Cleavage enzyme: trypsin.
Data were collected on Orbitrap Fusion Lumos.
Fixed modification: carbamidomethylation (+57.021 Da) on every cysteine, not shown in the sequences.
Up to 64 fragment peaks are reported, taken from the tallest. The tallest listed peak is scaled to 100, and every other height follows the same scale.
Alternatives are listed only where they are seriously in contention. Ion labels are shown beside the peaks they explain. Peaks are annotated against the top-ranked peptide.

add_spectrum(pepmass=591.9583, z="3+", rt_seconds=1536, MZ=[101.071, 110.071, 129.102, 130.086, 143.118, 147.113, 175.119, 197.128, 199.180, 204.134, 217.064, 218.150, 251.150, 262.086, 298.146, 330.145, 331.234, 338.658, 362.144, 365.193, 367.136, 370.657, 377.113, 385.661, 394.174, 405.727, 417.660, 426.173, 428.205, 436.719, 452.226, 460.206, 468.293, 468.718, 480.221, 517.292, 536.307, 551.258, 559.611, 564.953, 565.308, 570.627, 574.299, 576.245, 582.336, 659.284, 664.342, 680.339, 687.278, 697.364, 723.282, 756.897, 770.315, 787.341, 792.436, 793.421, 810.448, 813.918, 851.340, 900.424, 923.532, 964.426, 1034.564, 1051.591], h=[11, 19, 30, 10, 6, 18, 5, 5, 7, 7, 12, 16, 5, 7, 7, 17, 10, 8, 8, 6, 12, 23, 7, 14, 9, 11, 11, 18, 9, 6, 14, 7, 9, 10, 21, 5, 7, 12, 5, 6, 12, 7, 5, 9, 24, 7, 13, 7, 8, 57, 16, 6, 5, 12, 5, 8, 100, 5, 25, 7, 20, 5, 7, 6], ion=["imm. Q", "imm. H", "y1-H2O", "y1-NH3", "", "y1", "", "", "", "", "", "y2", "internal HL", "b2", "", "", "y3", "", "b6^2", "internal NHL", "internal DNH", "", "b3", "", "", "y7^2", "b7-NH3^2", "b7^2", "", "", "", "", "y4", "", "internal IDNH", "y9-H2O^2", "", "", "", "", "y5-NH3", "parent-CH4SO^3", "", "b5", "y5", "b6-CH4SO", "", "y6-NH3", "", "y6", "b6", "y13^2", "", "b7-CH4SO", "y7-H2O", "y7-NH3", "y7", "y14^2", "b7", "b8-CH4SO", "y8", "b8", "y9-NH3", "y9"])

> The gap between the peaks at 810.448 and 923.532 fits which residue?
A difference of 113.084 is observed; it matches leucine or isoleucine (L/I), residue mass 113.084.

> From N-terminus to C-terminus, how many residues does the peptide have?
15 residues long.

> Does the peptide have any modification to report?
Yes, it is modified: oxidation on M1 and oxidation on M6.

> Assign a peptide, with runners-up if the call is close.
M[Oxidation]NDKAM[Oxidation]QIIDNHLAK
Confidence in the match: confident

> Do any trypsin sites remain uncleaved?
Missed cleavage count: 1; located after K4.

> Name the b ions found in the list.
b2, b3, b5, b6, b7 and b8.